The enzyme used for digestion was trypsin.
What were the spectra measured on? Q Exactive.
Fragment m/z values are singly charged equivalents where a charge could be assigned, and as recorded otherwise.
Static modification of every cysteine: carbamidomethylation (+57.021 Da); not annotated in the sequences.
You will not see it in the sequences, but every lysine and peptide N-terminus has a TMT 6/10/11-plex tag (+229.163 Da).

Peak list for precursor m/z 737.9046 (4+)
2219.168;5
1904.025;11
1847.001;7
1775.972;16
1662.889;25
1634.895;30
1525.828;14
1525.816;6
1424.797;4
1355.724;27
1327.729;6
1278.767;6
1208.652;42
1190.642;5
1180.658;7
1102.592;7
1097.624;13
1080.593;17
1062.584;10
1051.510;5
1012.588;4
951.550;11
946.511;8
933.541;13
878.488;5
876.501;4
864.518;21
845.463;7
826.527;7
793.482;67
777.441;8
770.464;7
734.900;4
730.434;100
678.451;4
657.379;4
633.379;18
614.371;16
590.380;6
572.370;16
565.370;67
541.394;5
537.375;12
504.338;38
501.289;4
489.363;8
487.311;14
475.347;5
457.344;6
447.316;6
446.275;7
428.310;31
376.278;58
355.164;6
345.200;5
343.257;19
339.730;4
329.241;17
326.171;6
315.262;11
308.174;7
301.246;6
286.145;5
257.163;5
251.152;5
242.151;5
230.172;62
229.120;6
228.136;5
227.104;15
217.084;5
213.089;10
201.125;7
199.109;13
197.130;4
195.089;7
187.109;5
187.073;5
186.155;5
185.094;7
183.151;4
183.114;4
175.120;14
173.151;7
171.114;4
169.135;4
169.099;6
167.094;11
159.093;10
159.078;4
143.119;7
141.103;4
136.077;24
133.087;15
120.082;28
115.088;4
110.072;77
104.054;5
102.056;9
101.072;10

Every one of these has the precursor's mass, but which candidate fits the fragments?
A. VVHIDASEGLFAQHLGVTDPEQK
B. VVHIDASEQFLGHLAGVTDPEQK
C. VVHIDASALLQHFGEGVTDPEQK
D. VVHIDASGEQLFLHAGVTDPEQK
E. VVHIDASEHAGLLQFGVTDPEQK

B. Matched b and y ions stand at 20 for A, 25 for B, 18 for C, 20 for D and 19 for E.

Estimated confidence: high
Fragment assignments:
* 730.434 = y(4)
* 110.072 = imm H
* 793.482 = b(5)
* 565.370 = b(3)
* 230.172 = cleaved tag
* 376.278 = y(1)
* 1208.652 = b(9)
* 504.338 = y(2)
* 428.310 = b(2)
* 1634.895 = a(13)
* 120.082 = imm F
* 1355.724 = b(10)
* 1662.889 = b(13)
* 864.518 = b(6)
* 633.379 = y(3)
* 329.241 = b(1)
* 1080.593 = b(8)
* 1775.972 = b(14)
* 227.104 = PE internal
* 487.311 = y(2)-NH3
* 199.109 = PE-CO internal
* 933.541 = b(7)-H2O
* 537.375 = a(3)
* 167.094 = GH-CO internal
* 1904.025 = b(16)
* 951.550 = b(7)
* 213.089 = DP internal
* 101.072 = imm Q
* 1062.584 = b(8)-H2O
* 102.056 = imm E
* 946.511 = y(6)
* 1847.001 = b(15)
* 845.463 = y(5)
* 308.174 = LGH internal
* 195.089 = GH internal
* 143.119 = LG-CO internal
* 185.094 = DP-CO internal
* 1102.592 = y(8)
* 201.125 = VT internal
* 1180.658 = a(9)
* 1327.729 = a(10)
* 1525.816 = b(12)
* 355.164 = PEQ internal
* 301.246 = a(1)
* 229.120 = ID internal
* 217.084 = SE internal
* 228.136 = AGV internal
* 2219.168 = b(19)
* 187.073 = DA internal
* 242.151 = LAG internal
* 1190.642 = b(9)-H2O
* 251.152 = HI internal
* 183.114 = VT-H2O internal
* 678.451 = b(4)
* 159.078 = AS internal
* 734.900 = b(11)++
* 171.114 = LG internal
* 339.730 = b(4)++